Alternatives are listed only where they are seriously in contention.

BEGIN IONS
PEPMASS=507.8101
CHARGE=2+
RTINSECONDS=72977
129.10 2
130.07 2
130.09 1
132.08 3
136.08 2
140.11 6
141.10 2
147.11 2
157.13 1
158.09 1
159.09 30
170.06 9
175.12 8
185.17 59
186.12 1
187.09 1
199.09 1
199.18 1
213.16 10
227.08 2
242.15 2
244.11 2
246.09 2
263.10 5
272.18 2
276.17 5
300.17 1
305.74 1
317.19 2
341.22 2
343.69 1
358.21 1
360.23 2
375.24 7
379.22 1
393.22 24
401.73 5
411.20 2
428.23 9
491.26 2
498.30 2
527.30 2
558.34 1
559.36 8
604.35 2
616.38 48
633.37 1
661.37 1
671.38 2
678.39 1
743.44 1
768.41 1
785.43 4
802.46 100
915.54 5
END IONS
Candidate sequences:
  VIWGK[Propionyl]VTR (0.90)
Modifications: propionylation on K5
Chemical formula: C48H79N13O11
Calculated monoisotopic mass: 1013.6022 Da
Matched intensity: 83%
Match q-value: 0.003
From protein: Large ribosomal subunit protein eL33 (RPL35A, P18077)
Location: 69-76
Organism: Homo sapiens
Neutral mass: 1013.606 Da
Labelled peaks:
158.09,y1-NH3+
159.09,immonium W
175.12,y1+
185.17,a2+
213.16,b2+
242.15,int. GK[Propionyl]
244.11,int. WG
272.18,int. IW-CO
276.17,y2+
300.17,int. IW
341.22,int. GK[Propionyl]V
358.21,y3-NH3+
375.24,y3+
393.22,y6-NH3++
401.73,y6++
428.23,int. WGK[Propionyl]
527.30,int. WGK[Propionyl]V
559.36,y4+
616.38,y5+
785.43,y6-NH3+
802.46,y6+
915.54,y7+

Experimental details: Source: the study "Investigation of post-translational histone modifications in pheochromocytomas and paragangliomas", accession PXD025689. The sample was taken from Homo sapiens. enzyme=trypsin. Instrument for these spectra: Q Exactive HF.